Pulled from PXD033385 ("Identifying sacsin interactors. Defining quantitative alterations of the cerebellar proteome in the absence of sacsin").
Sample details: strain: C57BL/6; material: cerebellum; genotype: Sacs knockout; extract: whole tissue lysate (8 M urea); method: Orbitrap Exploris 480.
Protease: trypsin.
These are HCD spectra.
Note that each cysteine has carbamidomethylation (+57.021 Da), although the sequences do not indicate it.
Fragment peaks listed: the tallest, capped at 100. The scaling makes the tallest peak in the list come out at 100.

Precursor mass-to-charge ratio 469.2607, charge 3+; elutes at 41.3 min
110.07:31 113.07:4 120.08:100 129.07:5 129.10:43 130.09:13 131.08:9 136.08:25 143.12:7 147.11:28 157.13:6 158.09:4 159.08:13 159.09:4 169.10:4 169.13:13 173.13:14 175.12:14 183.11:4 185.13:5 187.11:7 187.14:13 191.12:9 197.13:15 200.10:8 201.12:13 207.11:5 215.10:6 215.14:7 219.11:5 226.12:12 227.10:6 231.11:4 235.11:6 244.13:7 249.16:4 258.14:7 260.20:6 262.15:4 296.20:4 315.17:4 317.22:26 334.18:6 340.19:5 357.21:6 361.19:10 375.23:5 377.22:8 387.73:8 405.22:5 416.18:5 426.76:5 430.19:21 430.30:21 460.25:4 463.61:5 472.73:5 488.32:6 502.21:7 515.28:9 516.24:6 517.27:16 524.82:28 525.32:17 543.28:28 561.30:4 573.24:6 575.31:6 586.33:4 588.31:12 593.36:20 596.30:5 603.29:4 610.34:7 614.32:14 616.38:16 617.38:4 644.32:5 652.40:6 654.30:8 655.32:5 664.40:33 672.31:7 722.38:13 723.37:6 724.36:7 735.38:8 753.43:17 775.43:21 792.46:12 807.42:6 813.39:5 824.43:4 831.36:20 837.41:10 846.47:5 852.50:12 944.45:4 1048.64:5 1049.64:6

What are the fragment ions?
[(129.10, "y1-H2O"), (664.40, "y6"), (147.11, "y1"), (543.28, "b5"), (317.22, "y3"), (136.08, "immonium Y"), (430.19, "b4"), (775.43, "y7-NH3"), (430.30, "y4"), (593.36, "y5"), (614.32, "b6"), (130.09, "y1-NH3"), (792.46, "y7"), (226.12, "b2-H2O"), (515.28, "a5"), (244.13, "b2"), (724.36, "b7-H2O"), (227.10, "b2-NH3"), (260.20, "y2"), (334.18, "YIG internal"), (405.22, "AYIG internal"), (596.30, "b6-H2O"), (846.47, "y8-NH3"), (315.17, "KGE internal")]

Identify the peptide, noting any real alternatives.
{"DKGEIAQAYIGLK": "99%"}
Probably mixed in: KDIPVVHQLLSR (3+), giving y1 175.12, b3 357.21, y3 375.23, y4 488.32, y6 753.43, y7 852.50